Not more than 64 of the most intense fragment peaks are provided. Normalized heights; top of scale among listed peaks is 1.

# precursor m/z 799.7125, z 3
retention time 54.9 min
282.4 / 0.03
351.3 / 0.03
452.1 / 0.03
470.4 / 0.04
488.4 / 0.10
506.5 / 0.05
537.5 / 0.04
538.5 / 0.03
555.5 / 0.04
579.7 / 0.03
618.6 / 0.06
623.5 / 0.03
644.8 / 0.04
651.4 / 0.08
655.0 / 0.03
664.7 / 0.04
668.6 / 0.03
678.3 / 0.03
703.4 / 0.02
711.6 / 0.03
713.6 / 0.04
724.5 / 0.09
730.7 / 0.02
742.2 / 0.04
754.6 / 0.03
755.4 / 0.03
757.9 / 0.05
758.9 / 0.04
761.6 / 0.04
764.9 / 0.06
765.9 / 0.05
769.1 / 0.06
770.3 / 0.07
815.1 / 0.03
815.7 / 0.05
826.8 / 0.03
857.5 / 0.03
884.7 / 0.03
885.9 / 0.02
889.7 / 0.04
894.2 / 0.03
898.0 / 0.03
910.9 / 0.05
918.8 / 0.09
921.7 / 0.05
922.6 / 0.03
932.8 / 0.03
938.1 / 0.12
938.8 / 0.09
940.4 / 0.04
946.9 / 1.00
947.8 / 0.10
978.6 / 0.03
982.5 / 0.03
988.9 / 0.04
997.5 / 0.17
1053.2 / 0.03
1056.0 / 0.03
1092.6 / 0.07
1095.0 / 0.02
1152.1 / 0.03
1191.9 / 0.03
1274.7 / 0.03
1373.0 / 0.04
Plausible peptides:
#1 SSTETPPSYNQLNYNE[Carbamidomethyl]NLLR, speculative
Observed mass: 2396.116 Da
Peak labels:
282.4 / 0.03 "?"
351.3 / 0.03 "?"
452.1 / 0.03 "?"
470.4 / 0.04 "?"
488.4 / 0.10 "b5-H2O+"
506.5 / 0.05 "b5+"
537.5 / 0.04 "?"
538.5 / 0.03 "?"
555.5 / 0.04 "?"
579.7 / 0.03 "?"
618.6 / 0.06 "?"
623.5 / 0.03 "?"
644.8 / 0.04 "?"
651.4 / 0.08 "?"
655.0 / 0.03 "?"
664.7 / 0.04 "?"
668.6 / 0.03 "?"
678.3 / 0.03 "?"
703.4 / 0.02 "?"
711.6 / 0.03 "?"
713.6 / 0.04 "?"
724.5 / 0.09 "y11++"
730.7 / 0.02 "?"
742.2 / 0.04 "?"
754.6 / 0.03 "?"
755.4 / 0.03 "?"
757.9 / 0.05 "?"
758.9 / 0.04 "?"
761.6 / 0.04 "?"
764.9 / 0.06 "?"
765.9 / 0.05 "?"
769.1 / 0.06 "?"
770.3 / 0.07 "?"
815.1 / 0.03 "?"
815.7 / 0.05 "y6+"
826.8 / 0.03 "?"
857.5 / 0.03 "?"
884.7 / 0.03 "?"
885.9 / 0.02 "?"
889.7 / 0.04 "?"
894.2 / 0.03 "?"
898.0 / 0.03 "?"
910.9 / 0.05 "?"
918.8 / 0.09 "?"
921.7 / 0.05 "?"
922.6 / 0.03 "?"
932.8 / 0.03 "?"
938.1 / 0.12 "?"
938.8 / 0.09 "?"
940.4 / 0.04 "?"
946.9 / 1.00 "y15++"
947.8 / 0.10 "?"
978.6 / 0.03 "y7+"
982.5 / 0.03 "?"
988.9 / 0.04 "?"
997.5 / 0.17 "y16++"
1053.2 / 0.03 "?"
1056.0 / 0.03 "?"
1092.6 / 0.07 "y8+"
1095.0 / 0.02 "?"
1152.1 / 0.03 "?"
1191.9 / 0.03 "?"
1274.7 / 0.03 "?"
1373.0 / 0.04 "?"

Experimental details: Taxonomy: Drosophila melanogaster. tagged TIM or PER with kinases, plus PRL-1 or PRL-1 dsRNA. Experimental condition: strain: S2; material: cells, immunoprecipitated gel band. Digest: trypsin. The instrument in this experiment was LTQ Orbitrap Elite; ions were fragmented by CID. The fragment scans are low resolution (about ±0.5 m/z).